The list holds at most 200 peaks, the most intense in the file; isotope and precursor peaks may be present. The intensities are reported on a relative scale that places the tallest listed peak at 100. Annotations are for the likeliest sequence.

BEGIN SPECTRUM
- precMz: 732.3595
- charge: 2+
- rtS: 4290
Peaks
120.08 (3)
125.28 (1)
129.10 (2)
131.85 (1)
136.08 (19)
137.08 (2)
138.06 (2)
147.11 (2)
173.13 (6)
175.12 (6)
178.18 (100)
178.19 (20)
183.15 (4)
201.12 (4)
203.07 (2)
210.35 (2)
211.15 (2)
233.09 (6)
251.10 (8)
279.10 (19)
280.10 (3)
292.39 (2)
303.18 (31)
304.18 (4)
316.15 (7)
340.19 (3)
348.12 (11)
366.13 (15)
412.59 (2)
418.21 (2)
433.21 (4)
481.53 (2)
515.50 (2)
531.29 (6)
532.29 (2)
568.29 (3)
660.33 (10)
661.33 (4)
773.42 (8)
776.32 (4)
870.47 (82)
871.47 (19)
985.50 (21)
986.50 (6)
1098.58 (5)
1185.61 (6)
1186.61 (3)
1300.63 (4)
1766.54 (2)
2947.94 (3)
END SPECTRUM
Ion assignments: 136.08 (immonium Y) | 137.08 (immonium Y M+1) | 173.13 (int SL-CO) | 175.12 (y1) | 183.15 (int PL-CO) | 201.12 (int SL) | 203.07 (int DS) | 211.15 (int PL) | 251.10 (a2) | 279.10 (b2) | 280.10 (b2 M+1) | 303.18 (y2) | 304.18 (y2 M+1) | 316.15 (int DSL) | 340.19 (int PLE) | 348.12 (b3-H2O) | 366.13 (b3) | 418.21 (y3) | 531.29 (y4) | 532.29 (y4 M+1) | 660.33 (y5) | 661.33 (y5 M+1) | 773.42 (y6) | 870.47 (y7) | 871.47 (y7 M+1) | 985.50 (y8) | 986.50 (y8 M+1) | 1098.58 (y9) | 1185.61 (y10) | 1186.61 (y10 M+1) | 1300.63 (y11)
Call: YDSLDPLELDQR
ID confidence: almost certain, 99%
Elemental formula: C63H98N16O24 | Calculated monoisotopic mass: 1462.6940 Da | Mass error: +7.1 ppm | Matched intensity: 66% | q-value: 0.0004 | Protein: RAC-beta serine/threonine-protein kinase (Akt2, Q60823) | Position in protein: 456-467 | Organism: Mus musculus

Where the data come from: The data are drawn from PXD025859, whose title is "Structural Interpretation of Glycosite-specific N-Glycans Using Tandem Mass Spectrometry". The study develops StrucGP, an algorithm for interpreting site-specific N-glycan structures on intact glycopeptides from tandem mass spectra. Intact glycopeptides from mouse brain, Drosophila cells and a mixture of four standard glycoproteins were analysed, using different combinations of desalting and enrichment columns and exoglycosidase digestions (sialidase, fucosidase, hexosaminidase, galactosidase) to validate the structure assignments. The sample: organism: Mus musculus; material: brain; treatment: fucosidase. Protein digestion was performed with trypsin. Fragmentation by HCD; spectra measured on Orbitrap Fusion Lumos.